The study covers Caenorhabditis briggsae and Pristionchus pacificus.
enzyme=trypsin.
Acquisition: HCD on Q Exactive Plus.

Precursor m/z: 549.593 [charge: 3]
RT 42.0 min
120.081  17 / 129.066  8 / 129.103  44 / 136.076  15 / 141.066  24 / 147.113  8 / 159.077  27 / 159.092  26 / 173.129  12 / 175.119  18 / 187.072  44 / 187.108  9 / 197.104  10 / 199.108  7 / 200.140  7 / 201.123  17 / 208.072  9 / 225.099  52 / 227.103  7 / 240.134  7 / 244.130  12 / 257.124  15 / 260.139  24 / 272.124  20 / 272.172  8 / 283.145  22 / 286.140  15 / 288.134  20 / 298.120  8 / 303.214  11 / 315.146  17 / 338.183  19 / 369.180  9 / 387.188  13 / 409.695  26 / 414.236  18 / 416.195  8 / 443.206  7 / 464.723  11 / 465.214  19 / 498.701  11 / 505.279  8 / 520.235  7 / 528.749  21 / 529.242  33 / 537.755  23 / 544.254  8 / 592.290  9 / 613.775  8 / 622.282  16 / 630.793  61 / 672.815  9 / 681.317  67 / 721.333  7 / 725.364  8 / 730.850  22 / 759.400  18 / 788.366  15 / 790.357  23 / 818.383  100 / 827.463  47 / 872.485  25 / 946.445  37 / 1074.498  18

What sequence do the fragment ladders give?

The uncharged mass of the precursor at m/z 549.593 (3+) is 1645.757 Da.

y series, read from the C-terminus, starting from water plus a proton (19.018):
y1 175.119: +156.101 = R
y2 303.214: +128.095 = K
y4 592.290: +289.076 = a gap consistent with C(+57.02) + E
y5 721.333: +129.043 = E
y6 818.383: +97.050 = P
y7 946.445: +128.062 = Q
y8 1074.498: +128.053 = Q
From the end of the y ladder to the whole peptide (MH+): 572.27 = a gap (residues unknown)

Reading from the N-terminal end, the b series starts at a proton (1.007):
b? 187.072: +186.065 = a gap consistent with W, or A + D, or E + G
b? 286.140: +99.068 = V
b? 387.188: +101.048 = T

The complement of y 1074.498 lies 186.09 from b 387.188: W

Combined: {186.065}VTWQQPE{289.076}KR. These steps give only the mass of each gap.

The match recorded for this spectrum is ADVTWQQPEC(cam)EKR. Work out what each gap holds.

186.065: AD, 186.064 by calculation
289.076: C(cam)E, 289.073 by calculation
The peptide's calculated mass is 1645.752 Da.

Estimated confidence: confident, 99%
Matched peaks:
y1	175.12
y2	303.21
y4	592.29
y5	721.33
y6	818.38
y6 2+	409.70
y7	946.45
y8	1074.50
y8 2+	537.76
y9 2+	630.79
y10 2+	681.32
y11 2+	730.85
y12 2+	788.37
b2	187.07
b3	286.14
b4	387.19
y4-NH3 2+	288.13
y7-H2O 2+	464.72
y7-NH3 2+	465.21
y8-H2O 2+	528.75
y8-NH3 2+	529.24
y9-NH3 2+	622.28
b4-H2O	369.18
a2	159.08
int(VT-CO)	173.13
int(PE-CO)	199.11
int(VT)	201.12
int(PE)	227.10
int(QQ)	257.12
int(WQ)	315.15
int(TWQ)	416.20
int(WQQ)	443.21
int(TWQQ)	544.25
Imm-W	159.09